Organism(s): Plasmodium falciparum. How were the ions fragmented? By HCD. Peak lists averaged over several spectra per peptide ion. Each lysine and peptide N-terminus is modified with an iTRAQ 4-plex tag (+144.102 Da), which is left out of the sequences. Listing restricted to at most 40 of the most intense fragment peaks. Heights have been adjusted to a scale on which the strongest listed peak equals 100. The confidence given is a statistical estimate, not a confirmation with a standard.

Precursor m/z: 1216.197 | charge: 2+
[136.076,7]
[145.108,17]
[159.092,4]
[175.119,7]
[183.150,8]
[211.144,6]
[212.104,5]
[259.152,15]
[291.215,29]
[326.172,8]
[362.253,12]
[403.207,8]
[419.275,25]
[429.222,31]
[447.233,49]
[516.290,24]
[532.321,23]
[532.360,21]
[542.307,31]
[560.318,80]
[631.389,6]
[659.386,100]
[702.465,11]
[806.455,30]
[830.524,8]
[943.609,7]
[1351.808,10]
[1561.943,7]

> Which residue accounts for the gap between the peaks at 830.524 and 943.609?
The residue matching the gap of 113.085 is leucine or isoleucine (L/I), residue mass 113.084.

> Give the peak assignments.
intact tag 145.11 | int. PL-CO 183.15 | int. PL 211.14 | b1 259.15 | y1 291.22 | int. PID 326.17 | y2 362.25 | y3 419.28 | b3-H2O 429.22 | b3 447.23 | a4 532.32 | y4 532.36 | b4-H2O 542.31 | b4 560.32 | a5 631.39 | b5 659.39 | y6 702.47 | b6 806.46 | y7 830.52 | y8 943.61 | y12-CH4SO 1351.81 | y14-CH4SO 1561.94

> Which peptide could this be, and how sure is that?
NSTIVFPLPIDM(+15.99)LQGIIGAK, very high